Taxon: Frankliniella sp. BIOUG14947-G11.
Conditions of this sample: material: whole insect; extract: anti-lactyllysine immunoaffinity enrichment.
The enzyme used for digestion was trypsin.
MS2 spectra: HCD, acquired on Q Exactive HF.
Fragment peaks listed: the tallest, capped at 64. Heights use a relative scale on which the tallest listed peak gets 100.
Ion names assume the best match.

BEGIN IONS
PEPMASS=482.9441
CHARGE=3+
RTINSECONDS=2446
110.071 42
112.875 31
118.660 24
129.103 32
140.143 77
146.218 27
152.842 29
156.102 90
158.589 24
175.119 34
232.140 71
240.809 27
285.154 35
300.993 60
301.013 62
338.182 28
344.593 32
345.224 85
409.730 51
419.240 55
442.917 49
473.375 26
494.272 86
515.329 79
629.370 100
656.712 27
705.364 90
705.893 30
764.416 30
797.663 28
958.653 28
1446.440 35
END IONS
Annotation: imm. H = 110.071, y1 = 175.119, y2 = 232.140, internal-LNG = 285.154, b2 = 338.182, y3 = 345.224, b7++ = 409.730, b3-H2O = 419.240, b4 = 494.272, y5 = 515.329, y6 = 629.370, b6 = 705.364
Best hit: HK(lac)VGPNLNGLIGR [0.90]
Modified residues: lactylation on K2
Formula: C63H107N21O18
Bond coverage: 8 of 12
Protein match: Cytochrome c (LOC113208217, A0A6J1SQZ1)
Location: 31-43
Observed mass: 1445.810 Da
Order not fixed by the main ion series: H1-K2, V3-G4, P5-N6, G9-L10